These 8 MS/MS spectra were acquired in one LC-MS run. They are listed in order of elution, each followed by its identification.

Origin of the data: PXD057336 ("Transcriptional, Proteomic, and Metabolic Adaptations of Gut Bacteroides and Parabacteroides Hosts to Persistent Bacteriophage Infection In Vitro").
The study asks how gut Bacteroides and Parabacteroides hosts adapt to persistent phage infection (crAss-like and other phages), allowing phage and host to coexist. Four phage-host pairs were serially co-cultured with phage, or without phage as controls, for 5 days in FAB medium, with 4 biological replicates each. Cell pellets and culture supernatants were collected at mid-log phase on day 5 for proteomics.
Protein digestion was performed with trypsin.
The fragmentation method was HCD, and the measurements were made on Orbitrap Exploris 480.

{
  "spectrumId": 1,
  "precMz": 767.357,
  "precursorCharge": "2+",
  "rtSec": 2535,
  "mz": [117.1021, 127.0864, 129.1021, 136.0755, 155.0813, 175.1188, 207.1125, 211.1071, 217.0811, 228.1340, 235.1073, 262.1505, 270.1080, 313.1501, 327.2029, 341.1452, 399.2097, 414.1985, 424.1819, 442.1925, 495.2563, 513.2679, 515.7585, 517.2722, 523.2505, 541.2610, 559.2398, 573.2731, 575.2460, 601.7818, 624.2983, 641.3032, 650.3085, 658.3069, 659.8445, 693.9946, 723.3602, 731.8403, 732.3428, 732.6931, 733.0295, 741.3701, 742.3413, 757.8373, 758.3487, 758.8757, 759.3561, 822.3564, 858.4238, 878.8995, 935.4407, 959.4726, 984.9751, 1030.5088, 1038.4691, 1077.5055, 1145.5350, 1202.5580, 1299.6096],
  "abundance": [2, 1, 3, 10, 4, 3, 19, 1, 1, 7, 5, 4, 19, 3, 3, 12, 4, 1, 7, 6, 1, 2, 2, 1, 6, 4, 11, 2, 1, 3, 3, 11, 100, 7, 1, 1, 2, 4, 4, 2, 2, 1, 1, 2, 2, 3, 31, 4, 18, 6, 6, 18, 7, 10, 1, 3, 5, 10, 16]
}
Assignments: y1 at 175.1188; y2 at 262.1505; y3 at 399.2097; y4 at 559.2398; y5 at 658.3069; y6 at 759.3561; y7 at 858.4238; y8 at 959.4726; y9 at 1030.5088; y9++ at 515.7585; y10 at 1145.5350; y10++ at 573.2731; y11 at 1202.5580; y11++ at 601.7818; y12 at 1299.6096; y12++ at 650.3085; y13++ at 731.8403; b2 at 235.1073; b6 at 575.2460; y12-H2O++ at 641.3032; a2 at 207.1125; prec-H2O++ at 758.3487; int PG-CO at 127.0864; int PG at 155.0813; int PGD at 270.1080; int PGDA at 341.1452; int PGDAT at 442.1925; int PGDATV at 541.2610; immonium Y at 136.0755; y13++ isotope at 732.3428
Potential peptides: {"AYPGDATVTVC(cam)HSR": "99%"}
Mods: carbamidomethylation on C11
Monoisotopic mass: 1532.7042 Da
Bonds covered: 13 of 13
Residues whose order the peaks leave open: none

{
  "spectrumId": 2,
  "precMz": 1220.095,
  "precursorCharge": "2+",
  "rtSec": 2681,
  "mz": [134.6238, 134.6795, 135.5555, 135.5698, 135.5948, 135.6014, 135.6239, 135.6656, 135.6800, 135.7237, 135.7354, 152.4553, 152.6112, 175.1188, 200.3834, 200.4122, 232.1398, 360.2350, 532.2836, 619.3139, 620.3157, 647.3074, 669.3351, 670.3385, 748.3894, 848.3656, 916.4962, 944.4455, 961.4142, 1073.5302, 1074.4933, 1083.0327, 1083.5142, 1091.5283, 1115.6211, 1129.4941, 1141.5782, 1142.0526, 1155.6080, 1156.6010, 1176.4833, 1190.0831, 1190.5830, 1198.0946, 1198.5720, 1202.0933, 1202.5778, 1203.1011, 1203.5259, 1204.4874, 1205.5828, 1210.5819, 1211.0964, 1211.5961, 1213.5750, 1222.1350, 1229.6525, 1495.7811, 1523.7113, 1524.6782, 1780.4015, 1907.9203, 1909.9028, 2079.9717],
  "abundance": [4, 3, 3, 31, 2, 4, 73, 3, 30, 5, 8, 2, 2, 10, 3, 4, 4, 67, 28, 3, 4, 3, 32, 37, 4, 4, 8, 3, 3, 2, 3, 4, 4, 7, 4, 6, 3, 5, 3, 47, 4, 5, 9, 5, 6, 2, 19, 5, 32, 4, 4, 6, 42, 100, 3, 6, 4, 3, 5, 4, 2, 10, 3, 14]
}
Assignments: y1 at 175.1188; y2 at 232.1398; y3 at 360.2350; y5 at 532.2836; y6 at 647.3074; y8 at 916.4962; y11 at 1229.6525; y13 at 1495.7811; y13++ at 748.3894; y21++ at 1091.5283; b11 at 944.4455; b16 at 1523.7113; b19 at 1907.9203; b21 at 2079.9717; y10-NH3 at 1141.5782; y21-NH3++ at 1083.0327; prec-H2O++ at 1211.0964; prec-NH3++ at 1211.5961
Potential peptides: {"ASVPSGASTGEHEALELRDGDKGR": "90%"}
Mods: none
Monoisotopic mass: 2438.1786 Da
Bonds covered: 9 of 23
Residues whose order the peaks leave open: A1-V3, P4-E11, H12-E13, A14-E16, L17-R18, G20-D21

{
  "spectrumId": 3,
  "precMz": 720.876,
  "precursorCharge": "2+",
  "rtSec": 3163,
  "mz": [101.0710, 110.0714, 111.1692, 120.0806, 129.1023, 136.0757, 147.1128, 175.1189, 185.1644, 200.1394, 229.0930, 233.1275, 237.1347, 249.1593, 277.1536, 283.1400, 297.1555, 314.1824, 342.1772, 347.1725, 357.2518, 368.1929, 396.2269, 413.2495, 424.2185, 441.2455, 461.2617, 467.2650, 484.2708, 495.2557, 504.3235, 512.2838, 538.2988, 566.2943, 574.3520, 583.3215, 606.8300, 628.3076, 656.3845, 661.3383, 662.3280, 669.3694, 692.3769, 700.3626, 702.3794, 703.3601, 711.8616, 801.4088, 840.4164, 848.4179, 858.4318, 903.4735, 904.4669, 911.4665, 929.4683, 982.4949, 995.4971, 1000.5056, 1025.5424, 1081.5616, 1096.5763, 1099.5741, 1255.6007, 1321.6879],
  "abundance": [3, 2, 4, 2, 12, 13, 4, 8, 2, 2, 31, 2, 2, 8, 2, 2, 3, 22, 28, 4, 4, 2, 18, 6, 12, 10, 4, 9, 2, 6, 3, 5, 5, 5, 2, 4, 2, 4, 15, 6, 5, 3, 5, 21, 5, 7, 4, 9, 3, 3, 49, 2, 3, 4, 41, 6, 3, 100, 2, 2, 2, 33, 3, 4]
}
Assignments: y1 at 175.1189; y6 at 700.3626; y7 at 801.4088; y8 at 858.4318; y9 at 929.4683; y10 at 1000.5056; y11 at 1099.5741; y12++ at 606.8300; b3 at 229.0930; b4 at 342.1772; b5 at 441.2455; b6 at 512.2838; b7 at 583.3215; y8-H2O at 840.4164; y9-H2O at 911.4665; y10-H2O at 982.4949; y11-H2O at 1081.5616; b5-NH3 at 424.2185; b6-NH3 at 495.2557; b7-NH3 at 566.2943; a4 at 314.1824; a5 at 413.2495
Potential peptides: {"GGNLVAAGTPEEVAR": "99%"}
Mods: none
Monoisotopic mass: 1439.7369 Da
Bonds covered: 8 of 14
Residues whose order the peaks leave open: G1-N3, P10-A14
Likely also present: IYGYDNNPQANEIATHNVK, charge 3, m/z 721.01; its peaks: y1 at 147.1128; b2 at 277.1536; y6 at 669.3694; y9 at 1025.5424; y10 at 1096.5763; y12 at 1321.6879

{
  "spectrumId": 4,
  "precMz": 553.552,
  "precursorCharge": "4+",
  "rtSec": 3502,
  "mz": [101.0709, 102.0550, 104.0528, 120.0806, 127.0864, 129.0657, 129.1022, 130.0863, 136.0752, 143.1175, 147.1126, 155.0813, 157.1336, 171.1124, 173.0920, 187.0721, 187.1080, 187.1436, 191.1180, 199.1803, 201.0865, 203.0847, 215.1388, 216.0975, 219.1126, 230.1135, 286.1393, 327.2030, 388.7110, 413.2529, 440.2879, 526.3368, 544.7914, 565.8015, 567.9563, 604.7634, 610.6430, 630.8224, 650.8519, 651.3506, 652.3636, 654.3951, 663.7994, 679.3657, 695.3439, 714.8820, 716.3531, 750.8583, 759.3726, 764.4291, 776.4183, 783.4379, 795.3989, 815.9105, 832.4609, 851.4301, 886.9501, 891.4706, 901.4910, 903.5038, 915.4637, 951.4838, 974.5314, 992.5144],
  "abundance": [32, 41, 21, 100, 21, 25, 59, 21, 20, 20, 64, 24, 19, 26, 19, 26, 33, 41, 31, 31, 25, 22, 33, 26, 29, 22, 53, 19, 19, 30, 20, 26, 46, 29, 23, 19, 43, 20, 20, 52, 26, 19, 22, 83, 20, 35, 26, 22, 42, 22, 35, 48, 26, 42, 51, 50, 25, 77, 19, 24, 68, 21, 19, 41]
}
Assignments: y1 at 147.1126; y6 at 651.3506; y7 at 764.4291; y8 at 901.4910; y10++ at 565.8015; y12++ at 650.8519; y13++ at 679.3657; y14++ at 714.8820; b4 at 413.2529; b5 at 526.3368; b7 at 654.3951; b8 at 783.4379; y1-H2O at 129.1022; y1-NH3 at 130.0863; y18-NH3++ at 891.4706; b11-NH3 at 951.4838; int NVI at 327.2030; immonium Q at 101.0709; immonium E at 102.0550; immonium Y at 136.0752
Potential peptides: {"KANVIAGEAGGITQHIGAYNVK": "99%"}
Mods: none
Monoisotopic mass: 2210.1808 Da
Bonds covered: 11 of 21
Residues whose order the peaks leave open: K1-V4, A6-G7, G11-I12, T13-Q14, G17-V21

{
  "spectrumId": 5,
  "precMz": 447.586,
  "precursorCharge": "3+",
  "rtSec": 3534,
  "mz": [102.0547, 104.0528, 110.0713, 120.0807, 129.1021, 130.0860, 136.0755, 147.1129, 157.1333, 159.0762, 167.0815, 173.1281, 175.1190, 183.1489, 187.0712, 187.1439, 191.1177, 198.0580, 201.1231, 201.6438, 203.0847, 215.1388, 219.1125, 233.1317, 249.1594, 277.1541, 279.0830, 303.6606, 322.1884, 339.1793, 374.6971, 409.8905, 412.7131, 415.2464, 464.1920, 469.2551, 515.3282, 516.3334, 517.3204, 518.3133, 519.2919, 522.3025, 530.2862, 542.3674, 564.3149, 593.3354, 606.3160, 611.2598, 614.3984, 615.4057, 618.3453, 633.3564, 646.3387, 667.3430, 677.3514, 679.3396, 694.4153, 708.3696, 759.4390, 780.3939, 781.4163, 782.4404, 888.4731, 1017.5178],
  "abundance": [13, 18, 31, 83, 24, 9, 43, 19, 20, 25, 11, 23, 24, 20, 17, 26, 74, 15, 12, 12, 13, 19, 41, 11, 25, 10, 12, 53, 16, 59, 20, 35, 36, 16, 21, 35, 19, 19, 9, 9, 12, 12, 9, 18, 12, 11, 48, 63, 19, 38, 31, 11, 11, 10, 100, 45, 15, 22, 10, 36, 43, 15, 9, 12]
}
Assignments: y1 at 175.1190; y3++ at 201.6438; y6 at 759.4390; y7 at 888.4731; y8 at 1017.5178; y10+++ at 409.8905; a2 at 183.1489; immonium E at 102.0547
Potential peptides: {"IPLEEIEDVKR": "90%"}
Mods: none
Monoisotopic mass: 1339.7347 Da
Bonds covered: 6 of 10
Residues whose order the peaks leave open: P2-L3, I6-D8, V9-K10

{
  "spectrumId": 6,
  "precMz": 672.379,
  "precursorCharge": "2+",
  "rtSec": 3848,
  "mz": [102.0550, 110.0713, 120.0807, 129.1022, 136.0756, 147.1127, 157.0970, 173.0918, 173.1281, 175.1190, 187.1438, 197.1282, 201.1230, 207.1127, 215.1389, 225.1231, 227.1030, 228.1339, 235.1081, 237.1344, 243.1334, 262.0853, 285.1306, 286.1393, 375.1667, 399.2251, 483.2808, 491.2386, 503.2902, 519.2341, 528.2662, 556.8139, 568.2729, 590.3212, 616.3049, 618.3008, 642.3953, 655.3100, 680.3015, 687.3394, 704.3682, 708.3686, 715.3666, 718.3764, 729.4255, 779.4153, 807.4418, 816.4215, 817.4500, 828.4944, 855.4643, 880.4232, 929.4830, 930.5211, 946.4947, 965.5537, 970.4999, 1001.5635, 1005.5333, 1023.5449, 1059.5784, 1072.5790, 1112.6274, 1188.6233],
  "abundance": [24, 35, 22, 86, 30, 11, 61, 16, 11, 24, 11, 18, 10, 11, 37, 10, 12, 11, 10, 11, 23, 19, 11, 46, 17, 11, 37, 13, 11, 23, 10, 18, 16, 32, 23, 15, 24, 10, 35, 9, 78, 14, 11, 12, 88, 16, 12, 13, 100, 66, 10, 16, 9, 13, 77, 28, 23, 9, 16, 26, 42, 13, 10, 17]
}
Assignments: y1 at 147.1127; y9 at 817.4500; y10 at 930.5211; y11 at 1001.5635; y12 at 1072.5790; b2 at 173.0918; b10 at 855.4643; y1-H2O at 129.1022; immonium E at 102.0550
Potential peptides: {"TAVAAIEAAGGSVVK": "90%"}
Mods: none
Monoisotopic mass: 1342.7456 Da
Bonds covered: 7 of 14
Residues whose order the peaks leave open: T1-A2, E7-G10, G11-V14
Likely also present: GVELEINSTNIR, charge 2, m/z 672.86; its peaks: b2 at 157.0970; y1 at 175.1190; b3 at 286.1393; b4 at 399.2251; y4 at 503.2902; b5 at 528.2662; y5 at 590.3212; y6 at 704.3682; y8 at 946.4947; y9 at 1059.5784; y10 at 1188.6233

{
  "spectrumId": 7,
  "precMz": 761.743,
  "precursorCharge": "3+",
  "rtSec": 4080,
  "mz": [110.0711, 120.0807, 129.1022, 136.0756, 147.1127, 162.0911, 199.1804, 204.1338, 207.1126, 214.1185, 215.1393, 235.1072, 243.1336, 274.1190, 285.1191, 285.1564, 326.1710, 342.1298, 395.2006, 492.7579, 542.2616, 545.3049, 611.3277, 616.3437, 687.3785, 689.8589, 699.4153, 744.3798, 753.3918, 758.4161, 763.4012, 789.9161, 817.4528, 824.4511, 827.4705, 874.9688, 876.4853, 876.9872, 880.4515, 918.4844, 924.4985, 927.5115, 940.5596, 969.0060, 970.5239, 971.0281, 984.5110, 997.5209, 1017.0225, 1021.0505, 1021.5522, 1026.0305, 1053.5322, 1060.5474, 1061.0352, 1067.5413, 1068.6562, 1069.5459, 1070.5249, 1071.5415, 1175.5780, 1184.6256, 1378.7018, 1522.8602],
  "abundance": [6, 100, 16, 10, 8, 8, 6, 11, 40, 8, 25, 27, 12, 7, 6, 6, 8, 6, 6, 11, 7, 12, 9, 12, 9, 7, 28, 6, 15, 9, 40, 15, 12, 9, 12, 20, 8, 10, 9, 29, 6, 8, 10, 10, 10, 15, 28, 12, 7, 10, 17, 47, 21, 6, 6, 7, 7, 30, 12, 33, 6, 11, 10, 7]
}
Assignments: y7 at 699.4153; y8 at 827.4705; y9 at 940.5596; y10 at 1068.6562; y14 at 1522.8602; y16++ at 876.4853; y18++ at 970.5239; y19++ at 1021.0505; b2 at 243.1336; b18++ at 969.0060; y15-NH3++ at 817.4528; b3-H2O at 326.1710; b17-H2O++ at 924.4985; a2 at 215.1393; int PED at 342.1298; y16++ isotope at 876.9872; y18++ isotope at 971.0281; y19++ isotope at 1021.5522
Potential peptides: {"ELTSTTQPEDIKLQPAIAATR": "90%"}
Mods: none
Monoisotopic mass: 2282.2118 Da
Bonds covered: 9 of 20
Residues whose order the peaks leave open: E1-L2, S4-T5, T6-Q7, P8-I11, P15-A18, A19-R21

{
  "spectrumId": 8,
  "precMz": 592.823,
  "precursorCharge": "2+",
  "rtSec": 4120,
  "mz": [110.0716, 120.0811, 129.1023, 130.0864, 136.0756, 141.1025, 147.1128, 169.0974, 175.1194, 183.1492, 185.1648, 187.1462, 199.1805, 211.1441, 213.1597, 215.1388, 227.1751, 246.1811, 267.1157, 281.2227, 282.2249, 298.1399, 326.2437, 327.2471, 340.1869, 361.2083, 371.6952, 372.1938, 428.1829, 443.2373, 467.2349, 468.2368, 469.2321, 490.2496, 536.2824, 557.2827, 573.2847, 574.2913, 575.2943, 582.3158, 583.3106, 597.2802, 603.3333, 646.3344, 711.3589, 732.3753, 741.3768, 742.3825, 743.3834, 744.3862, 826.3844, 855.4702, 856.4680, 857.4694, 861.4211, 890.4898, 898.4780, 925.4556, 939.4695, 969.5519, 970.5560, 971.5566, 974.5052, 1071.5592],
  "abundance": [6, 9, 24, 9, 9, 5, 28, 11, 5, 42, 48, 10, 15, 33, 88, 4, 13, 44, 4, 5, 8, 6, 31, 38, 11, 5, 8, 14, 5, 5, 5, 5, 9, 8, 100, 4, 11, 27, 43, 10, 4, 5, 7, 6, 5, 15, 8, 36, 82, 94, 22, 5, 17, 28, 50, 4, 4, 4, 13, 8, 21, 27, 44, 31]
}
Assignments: y1 at 147.1128; y2 at 246.1811; y3 at 361.2083; y4 at 490.2496; y5 at 603.3333; y6 at 732.3753; y7 at 861.4211; y8 at 974.5052; y9 at 1071.5592; y9++ at 536.2824; b2 at 211.1441; b5 at 582.3158; b8 at 939.4695; y1-H2O at 129.1023; y1-NH3 at 130.0864; a2 at 183.1492; int PLE at 340.1869; int PLEE at 469.2321; int PLEEIE at 711.3589
Potential peptides: {"IPLEEIEDVK": "99%"}
Mods: none
Monoisotopic mass: 1183.6336 Da
Bonds covered: 9 of 9
Residues whose order the peaks leave open: none